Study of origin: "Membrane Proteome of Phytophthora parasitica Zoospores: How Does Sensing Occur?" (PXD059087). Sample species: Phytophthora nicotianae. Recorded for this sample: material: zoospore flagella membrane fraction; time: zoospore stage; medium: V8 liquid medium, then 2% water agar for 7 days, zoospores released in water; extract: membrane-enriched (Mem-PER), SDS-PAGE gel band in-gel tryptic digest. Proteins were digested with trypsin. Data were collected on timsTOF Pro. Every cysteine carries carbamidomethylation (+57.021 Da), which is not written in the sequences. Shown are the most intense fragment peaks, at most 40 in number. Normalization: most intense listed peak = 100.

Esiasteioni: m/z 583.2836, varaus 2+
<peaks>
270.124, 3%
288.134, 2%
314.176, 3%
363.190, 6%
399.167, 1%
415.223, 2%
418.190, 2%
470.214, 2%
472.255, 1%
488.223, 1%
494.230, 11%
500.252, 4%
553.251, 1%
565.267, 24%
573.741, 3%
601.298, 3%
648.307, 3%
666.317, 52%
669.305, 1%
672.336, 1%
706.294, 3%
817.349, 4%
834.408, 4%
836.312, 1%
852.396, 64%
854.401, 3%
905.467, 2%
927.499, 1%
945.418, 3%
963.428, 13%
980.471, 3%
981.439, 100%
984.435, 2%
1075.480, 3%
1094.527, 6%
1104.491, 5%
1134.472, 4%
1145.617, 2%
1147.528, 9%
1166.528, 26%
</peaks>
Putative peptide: AIEWTAMSQ(deam)K - near certain, 98%
PTMs: deamidation on Q9; Elemental formula: C51H80N12O17S; Calculated mass: 1164.5485 Da; Precursor mass error: +3.5 ppm; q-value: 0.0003; Source protein: Uncharacterized protein (L914_09889, W2IWL4); Residues: 17-26; Taxon: Phytophthora nicotianae; Precursor neutral mass: 1164.553 Da
Labelled peaks:
- 981.439: y8
- 852.396: y7
- 666.317: y6
- 565.267: y5
- 963.428: y8-H2O
- 494.230: y4
- 363.190: y3
- 1094.527: y9
- 500.252: b4
- 314.176: b3
- 648.307: y6-H2O
- 601.298: b5
- 270.124: int. WT-H2O
- 418.190: y7-NH3^2
- 288.134: int. WT
- 672.336: b6
- 472.255: a4